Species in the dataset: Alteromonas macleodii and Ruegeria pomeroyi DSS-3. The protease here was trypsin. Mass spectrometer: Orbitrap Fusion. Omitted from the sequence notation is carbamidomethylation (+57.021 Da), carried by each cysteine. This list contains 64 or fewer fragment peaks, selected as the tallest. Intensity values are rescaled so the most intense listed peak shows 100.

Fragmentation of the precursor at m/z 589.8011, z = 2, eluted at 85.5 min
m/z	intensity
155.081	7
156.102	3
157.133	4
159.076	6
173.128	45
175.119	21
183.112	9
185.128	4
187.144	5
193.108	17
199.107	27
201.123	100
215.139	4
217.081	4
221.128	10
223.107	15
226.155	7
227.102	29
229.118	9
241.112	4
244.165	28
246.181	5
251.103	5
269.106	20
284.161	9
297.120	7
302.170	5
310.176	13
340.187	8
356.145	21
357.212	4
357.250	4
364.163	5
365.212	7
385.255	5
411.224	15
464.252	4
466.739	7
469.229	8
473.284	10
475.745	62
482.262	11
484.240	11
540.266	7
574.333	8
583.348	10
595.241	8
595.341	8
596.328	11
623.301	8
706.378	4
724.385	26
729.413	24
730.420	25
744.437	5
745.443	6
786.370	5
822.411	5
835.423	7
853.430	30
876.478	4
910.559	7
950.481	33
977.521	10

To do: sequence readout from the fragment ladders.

With a charge of 2+, the precursor at m/z 589.8011 amounts to 1177.588 Da as a neutral molecule.

y-ion series, C-terminus onward, starting at 19.018 (water plus a proton):
y2 310.176: +291.158 = a mass that would fit K + Y
y3 411.224: +101.048 = T
y4 482.262: +71.038 = A
y5 595.341: +113.079 = L/I
y6 724.385: +129.044 = E
y7 853.430: +129.045 = E
y8 950.481: +97.051 = P
Interval from the last y ion to the full peptide (MH+): 228.11 = a mass that would fit D + L/I, or E + V

What the steps support is (228.11 Da)PEELAT(291.158 Da); they leave the rest open. Mass does not tell L from I, so L stands for either.

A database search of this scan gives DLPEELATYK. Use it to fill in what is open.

228.11: DL, 228.111 by calculation
291.158: YK, 291.158 by calculation
Its calculated mass is 1177.587 Da, and the precursor gives 1177.588.

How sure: 99%
Peak annotations: 201.123 is a2 | 229.118 is b2 | 310.176 is y2 | 340.187 is int(LPE) | 356.145 is int(PEE) | 411.224 is y3 | 464.252 is y4-H2O | 466.739 is y8-H2O^2 | 469.229 is int(LPEE) | 475.745 is y8^2 | 482.262 is y4 | 540.266 is int(PEELA) | 595.341 is y5 | 706.378 is y6-H2O | 724.385 is y6 | 835.423 is y7-H2O | 853.430 is y7 | 950.481 is y8